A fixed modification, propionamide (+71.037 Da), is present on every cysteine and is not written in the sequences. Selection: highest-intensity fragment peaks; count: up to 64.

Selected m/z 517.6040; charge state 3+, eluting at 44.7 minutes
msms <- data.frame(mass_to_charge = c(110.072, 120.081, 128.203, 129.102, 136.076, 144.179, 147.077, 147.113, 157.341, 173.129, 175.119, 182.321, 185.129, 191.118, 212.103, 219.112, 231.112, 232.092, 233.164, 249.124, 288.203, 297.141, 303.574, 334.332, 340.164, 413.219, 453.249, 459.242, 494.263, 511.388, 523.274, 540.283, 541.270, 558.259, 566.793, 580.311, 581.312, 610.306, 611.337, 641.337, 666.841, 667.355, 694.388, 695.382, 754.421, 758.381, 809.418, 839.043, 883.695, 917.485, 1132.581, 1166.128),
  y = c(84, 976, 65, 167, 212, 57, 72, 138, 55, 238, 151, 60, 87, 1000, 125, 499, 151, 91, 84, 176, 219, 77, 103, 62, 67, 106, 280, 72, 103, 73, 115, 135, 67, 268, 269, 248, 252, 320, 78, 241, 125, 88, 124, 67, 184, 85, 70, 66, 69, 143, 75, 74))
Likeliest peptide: AFLSSGAYLTHQQK (99%)
PTMs: none | Calculated monoisotopic mass: 1549.7889 Da | Share of listed intensity explained: 55% | Cleavages seen: 9 of 13 | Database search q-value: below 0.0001 | Protein match: NADH dehydrogenase [ubiquinone] 1 beta subcomplex subunit 9 (NDUFB9, Q02369) | Species: Bos taurus
Interpreted peaks: 147.113 -> y1, 540.283 -> y4, 641.337 -> y5, 754.421 -> y6, 917.485 -> y7, 459.242 -> y7^2+, 523.274 -> y9^2+, 1132.581 -> y10, 566.793 -> y10^2+, 610.306 -> y11^2+, 666.841 -> y12^2+, 219.112 -> b2, 129.102 -> y1-18, 191.118 -> a2, 232.092 -> int. SSG, 110.072 -> imm(H), 120.081 -> imm(F), 136.076 -> imm(Y)

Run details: The sample was taken from Bos taurus. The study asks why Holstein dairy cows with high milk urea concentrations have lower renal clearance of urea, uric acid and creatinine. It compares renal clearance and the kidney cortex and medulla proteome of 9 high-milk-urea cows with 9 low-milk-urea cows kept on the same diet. The sample: strain: German Holstein; material: kidney cortex and medulla; medium: total mixed ration, 15% crude protein. The proteins underwent trypsin digestion. Recorded on Q Exactive HF.